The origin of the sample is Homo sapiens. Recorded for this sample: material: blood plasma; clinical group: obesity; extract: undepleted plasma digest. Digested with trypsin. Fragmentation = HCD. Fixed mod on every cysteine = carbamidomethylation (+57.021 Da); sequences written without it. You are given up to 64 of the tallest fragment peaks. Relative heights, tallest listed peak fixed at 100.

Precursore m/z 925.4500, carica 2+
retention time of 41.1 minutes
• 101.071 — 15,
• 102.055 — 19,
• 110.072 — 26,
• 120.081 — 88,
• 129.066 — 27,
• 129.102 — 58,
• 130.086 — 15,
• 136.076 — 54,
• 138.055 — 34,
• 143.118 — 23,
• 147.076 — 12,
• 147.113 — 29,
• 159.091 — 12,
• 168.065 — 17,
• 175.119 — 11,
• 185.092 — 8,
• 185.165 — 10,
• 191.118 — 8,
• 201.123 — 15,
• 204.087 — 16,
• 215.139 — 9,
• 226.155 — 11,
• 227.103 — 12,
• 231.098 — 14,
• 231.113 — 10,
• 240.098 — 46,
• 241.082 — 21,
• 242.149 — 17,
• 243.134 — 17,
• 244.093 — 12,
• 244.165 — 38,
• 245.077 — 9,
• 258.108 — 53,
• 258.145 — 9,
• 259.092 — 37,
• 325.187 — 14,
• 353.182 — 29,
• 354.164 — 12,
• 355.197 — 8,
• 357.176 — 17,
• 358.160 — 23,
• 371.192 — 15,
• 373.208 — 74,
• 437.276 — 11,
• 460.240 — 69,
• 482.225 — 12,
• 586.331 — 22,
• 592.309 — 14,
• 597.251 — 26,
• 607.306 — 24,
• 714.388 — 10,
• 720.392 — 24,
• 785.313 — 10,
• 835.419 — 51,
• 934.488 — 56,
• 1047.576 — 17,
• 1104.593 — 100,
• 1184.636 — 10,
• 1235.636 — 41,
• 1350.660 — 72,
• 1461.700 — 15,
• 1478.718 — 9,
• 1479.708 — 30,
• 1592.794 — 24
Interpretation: EQLQ[Deamidated]DMGLVDLFSPEK, probability 0.99
PTMs: deamidation on Q4 | Error: +2.1 ppm | Intensity explained: 70% | Cleavages seen: 13 of 15 | Protein's organism: Homo sapiens
Peak annotations:
• 101.071 — 15 [imm. Q],
• 102.055 — 19 [a1],
• 110.072 — 26 [?],
• 120.081 — 88 [imm. F],
• 129.066 — 27 [?],
• 129.102 — 58 [y1-18],
• 130.086 — 15 [y1-17],
• 136.076 — 54 [?],
• 138.055 — 34 [?],
• 143.118 — 23 [?],
• 147.076 — 12 [?],
• 147.113 — 29 [y1],
• 159.091 — 12 [?],
• 168.065 — 17 [?],
• 175.119 — 11 [?],
• 185.092 — 8 [int. SP],
• 185.165 — 10 [?],
• 191.118 — 8 [?],
• 201.123 — 15 [?],
• 204.087 — 16 [?],
• 215.139 — 9 [int. LQ[Deamidated]-28],
• 226.155 — 11 [?],
• 227.103 — 12 [int. PE],
• 231.098 — 14 [?],
• 231.113 — 10 [?],
• 240.098 — 46 [b2-18],
• 241.082 — 21 [b2-17],
• 242.149 — 17 [int. QL],
• 243.134 — 17 [int. LQ[Deamidated]],
• 244.093 — 12 [?],
• 244.165 — 38 [?],
• 245.077 — 9 [int. Q[Deamidated]D],
• 258.108 — 53 [b2],
• 258.145 — 9 [y2-18],
• 259.092 — 37 [?],
• 325.187 — 14 [?],
• 353.182 — 29 [b3-18],
• 354.164 — 12 [b3-17],
• 355.197 — 8 [y3-18],
• 357.176 — 17 [?],
• 358.160 — 23 [int. LQ[Deamidated]D],
• 371.192 — 15 [b3],
• 373.208 — 74 [y3],
• 437.276 — 11 [?],
• 460.240 — 69 [y4],
• 482.225 — 12 [b4-18],
• 586.331 — 22 [?],
• 592.309 — 14 [?],
• 597.251 — 26 [b5-18],
• 607.306 — 24 [y5],
• 714.388 — 10 [?],
• 720.392 — 24 [y6],
• 785.313 — 10 [b7-18],
• 835.419 — 51 [y7],
• 934.488 — 56 [y8],
• 1047.576 — 17 [y9],
• 1104.593 — 100 [y10],
• 1184.636 — 10 [?],
• 1235.636 — 41 [y11],
• 1350.660 — 72 [y12],
• 1461.700 — 15 [y13-18],
• 1478.718 — 9 [?],
• 1479.708 — 30 [y13],
• 1592.794 — 24 [y14]